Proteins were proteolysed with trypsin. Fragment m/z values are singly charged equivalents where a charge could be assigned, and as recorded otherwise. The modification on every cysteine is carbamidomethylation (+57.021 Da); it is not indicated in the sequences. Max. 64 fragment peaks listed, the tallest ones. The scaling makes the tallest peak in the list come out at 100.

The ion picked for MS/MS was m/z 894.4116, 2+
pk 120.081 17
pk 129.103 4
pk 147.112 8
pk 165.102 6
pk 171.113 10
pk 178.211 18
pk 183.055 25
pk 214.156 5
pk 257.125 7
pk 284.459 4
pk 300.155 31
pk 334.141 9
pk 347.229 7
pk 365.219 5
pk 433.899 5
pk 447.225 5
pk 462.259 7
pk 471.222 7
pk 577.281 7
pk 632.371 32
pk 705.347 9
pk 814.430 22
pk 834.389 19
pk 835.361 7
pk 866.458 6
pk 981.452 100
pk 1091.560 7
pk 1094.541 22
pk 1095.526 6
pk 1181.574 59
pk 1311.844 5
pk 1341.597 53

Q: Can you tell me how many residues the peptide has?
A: Its length is 15 residues.

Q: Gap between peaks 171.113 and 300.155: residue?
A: The gap amounts to 129.042; the matching residue is glutamate (E) at residue mass 129.043.

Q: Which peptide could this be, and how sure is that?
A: {"LGEFCSIFEQDDSIK": 0.99}

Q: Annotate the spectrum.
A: 147.11 = y1, 347.23 = y3, 462.26 = y4, 577.28 = y5, 705.35 = y6, 834.39 = y7, 981.45 = y8, 1094.54 = y9, 1181.57 = y10, 1341.60 = y11, 171.11 = b2, 300.16 = b3, 447.23 = b4, 129.10 = y1-H2O, 334.14 = int(GEF), 120.08 = F immonium

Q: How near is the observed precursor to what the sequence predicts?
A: Since the calculated m/z is 894.4115, the error works out to +0.2 ppm.

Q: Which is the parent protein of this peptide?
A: Uncharacterized protein LOC113493554 (LOC113493554, A0A7E5VGF7, Trichoplusia ni), residues 14 to 28.